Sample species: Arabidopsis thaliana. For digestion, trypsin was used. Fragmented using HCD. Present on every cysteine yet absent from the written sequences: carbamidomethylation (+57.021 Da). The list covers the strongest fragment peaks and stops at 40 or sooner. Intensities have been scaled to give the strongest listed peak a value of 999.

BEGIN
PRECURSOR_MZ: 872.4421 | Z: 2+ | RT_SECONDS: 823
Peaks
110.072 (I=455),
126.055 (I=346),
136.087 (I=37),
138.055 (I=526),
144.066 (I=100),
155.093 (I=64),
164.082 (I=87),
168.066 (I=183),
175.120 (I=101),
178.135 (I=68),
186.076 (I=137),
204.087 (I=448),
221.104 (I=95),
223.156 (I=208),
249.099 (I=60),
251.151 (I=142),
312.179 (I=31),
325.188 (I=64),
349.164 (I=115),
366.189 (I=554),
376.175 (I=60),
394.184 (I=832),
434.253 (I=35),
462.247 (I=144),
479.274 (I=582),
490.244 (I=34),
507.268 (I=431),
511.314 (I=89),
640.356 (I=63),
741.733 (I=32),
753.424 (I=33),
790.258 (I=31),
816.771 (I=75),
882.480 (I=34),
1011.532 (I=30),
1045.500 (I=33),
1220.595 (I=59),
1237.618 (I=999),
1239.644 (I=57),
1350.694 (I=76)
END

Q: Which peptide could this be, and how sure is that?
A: AGQHIPEELEEAKHR [99%]

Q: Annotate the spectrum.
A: imm(H) at 110.072 | y1 at 175.120 | int HI-CO at 223.156 | int HI at 251.151 | y2 at 312.179 | a4 at 366.189 | b4-H2O at 376.175 | b4 at 394.184 | a5 at 479.274 | b5-NH3 at 490.244 | b5 at 507.268 | y4 at 511.314 | y5 at 640.356 | y7 at 882.480 | y8 at 1011.532 | y10-NH3 at 1220.595 | y10 at 1237.618 | y11 at 1350.694

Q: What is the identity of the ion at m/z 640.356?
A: m/z 640.356 is labelled y5, which refers to the last 5 residues (EAKHR), charge 1+.

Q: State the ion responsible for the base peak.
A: The peak at m/z 1237.618 is the ion y10, which here means the last 10 residues (PEELEEAKHR), charge 1+.

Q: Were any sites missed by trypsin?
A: The peptide has 1, after K13.

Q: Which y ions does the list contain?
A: y1, y2, y4, y5, y7, y8, y10 and y11.